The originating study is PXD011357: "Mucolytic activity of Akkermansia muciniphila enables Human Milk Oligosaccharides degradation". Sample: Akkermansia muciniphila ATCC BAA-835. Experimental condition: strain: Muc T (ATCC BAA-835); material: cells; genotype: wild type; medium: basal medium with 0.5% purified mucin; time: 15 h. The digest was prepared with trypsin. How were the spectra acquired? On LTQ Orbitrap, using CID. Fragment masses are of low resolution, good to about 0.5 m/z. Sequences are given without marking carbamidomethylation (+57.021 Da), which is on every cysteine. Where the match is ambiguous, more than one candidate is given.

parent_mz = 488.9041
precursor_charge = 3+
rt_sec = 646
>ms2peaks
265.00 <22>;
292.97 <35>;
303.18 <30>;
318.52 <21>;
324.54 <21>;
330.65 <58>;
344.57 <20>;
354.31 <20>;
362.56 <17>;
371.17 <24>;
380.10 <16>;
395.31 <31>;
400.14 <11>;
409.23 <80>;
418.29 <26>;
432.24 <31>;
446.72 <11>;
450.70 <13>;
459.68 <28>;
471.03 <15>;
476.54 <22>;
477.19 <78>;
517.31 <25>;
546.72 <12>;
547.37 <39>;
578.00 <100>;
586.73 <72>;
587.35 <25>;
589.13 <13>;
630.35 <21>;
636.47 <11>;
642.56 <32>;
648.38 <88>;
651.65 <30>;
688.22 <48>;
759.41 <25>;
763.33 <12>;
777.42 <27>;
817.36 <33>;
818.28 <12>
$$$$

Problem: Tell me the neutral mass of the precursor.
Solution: From (m/z − 1.00728) × 3 we get 1463.690 Da.

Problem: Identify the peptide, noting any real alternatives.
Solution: YEKAPVETDEQR
Assignment confidence: 99%

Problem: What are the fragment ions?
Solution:
b2	292.97
y2	303.18
b6^2+	344.57
b7^2+	409.23
y3	432.24
b8-H2O^2+	450.70
b8^2+	459.68
b9^2+	517.31
y4	547.37
y10^2+	586.73
b5	589.13
y5-H2O	630.35
y5	648.38
y11^2+	651.65
b6	688.22
y6	777.42
b7	817.36
b7 isotope	818.28

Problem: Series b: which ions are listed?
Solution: b2, b5, b6, b7, b8 and b9.